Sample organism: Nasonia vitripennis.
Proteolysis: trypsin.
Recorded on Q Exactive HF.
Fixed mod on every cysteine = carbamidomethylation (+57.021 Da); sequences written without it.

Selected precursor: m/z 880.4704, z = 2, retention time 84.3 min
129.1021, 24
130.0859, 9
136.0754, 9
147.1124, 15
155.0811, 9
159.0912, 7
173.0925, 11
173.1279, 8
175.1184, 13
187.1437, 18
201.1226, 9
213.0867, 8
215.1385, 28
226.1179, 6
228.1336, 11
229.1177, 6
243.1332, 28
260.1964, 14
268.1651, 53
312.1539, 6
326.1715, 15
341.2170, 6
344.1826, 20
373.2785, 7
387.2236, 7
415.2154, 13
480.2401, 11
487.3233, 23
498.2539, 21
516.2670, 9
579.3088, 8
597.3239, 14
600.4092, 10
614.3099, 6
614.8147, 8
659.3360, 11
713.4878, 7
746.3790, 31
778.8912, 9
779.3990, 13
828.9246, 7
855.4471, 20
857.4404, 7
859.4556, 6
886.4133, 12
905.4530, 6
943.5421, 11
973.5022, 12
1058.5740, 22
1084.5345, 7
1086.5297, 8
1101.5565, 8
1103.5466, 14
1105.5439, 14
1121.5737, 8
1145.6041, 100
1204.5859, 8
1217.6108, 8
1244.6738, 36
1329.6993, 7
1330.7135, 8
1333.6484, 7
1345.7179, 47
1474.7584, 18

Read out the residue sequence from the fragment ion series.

From precursor m/z 880.4704 and charge 2+, the neutral mass comes to 1758.926 Da.

Reading from the C-terminal end, the y series starts at water plus a proton (19.018):
y1 147.1124: +128.0946 = K
y2 260.1964: +113.0840 = L/I
y3 373.2785: +113.0821 = L/I
y4 487.3233: +114.0448 = N
y5 600.4092: +113.0859 = L/I
y6 713.4878: +113.0786 = L/I
y8 943.5421: +230.0543 = a mass that would fit D + D
y9 1058.5740: +115.0319 = D
y10 1145.6041: +87.0301 = S
y11 1244.6738: +99.0697 = V
y12 1345.7179: +101.0441 = T
y13 1474.7584: +129.0405 = E
Last y -> MH+ (whole peptide): 285.18 = unidentified residues

b ladder (N-terminus first), start = proton (1.007):
b2 173.0925: +172.0852 = possibly A + T (order not shown)
b4 415.2154: +242.1229 = possibly E + L/I, or K + N (order not shown)
b5 516.2670: +101.0516 = T

From b 173.0925, y 1474.7584 and the neutral mass: 113.09 = L/I

These singly charged ions give only part of the sequence: <172.0852>LETVSD<230.0543>LLNLLK. L = Leu or Ile.

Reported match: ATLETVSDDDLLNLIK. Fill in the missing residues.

AT weighs 172.085, for the gap of 172.0852.
DD weighs 230.054, for the gap of 230.0543.
Peptide mass: 1758.925 Da (calculated).

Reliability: 0.99
Peak annotations: y1-H2O+ at 129.1021, y1-NH3+ at 130.0859, y1+ at 147.1124, b2-H2O+ at 155.0811, b2+ at 173.0925, internal TV-CO at 173.1279, internal TL-CO at 187.1437, internal TV at 201.1226, internal TL at 215.1385, internal LN at 228.1336, internal DL at 229.1177, internal LE at 243.1332, y2+ at 260.1964, b3-H2O+ at 268.1651, internal TLE-H2O at 326.1715, internal LLN at 341.2170, internal TLE at 344.1826, y3+ at 373.2785, a4+ at 387.2236, b4+ at 415.2154, y4+ at 487.3233, b5-H2O+ at 498.2539, b5+ at 516.2670, b6-H2O+ at 597.3239, y5+ at 600.4092, y6+ at 713.4878, y8+ at 943.5421, y9+ at 1058.5740, y10+ at 1145.6041, y11+ at 1244.6738, y12+ at 1345.7179, y13+ at 1474.7584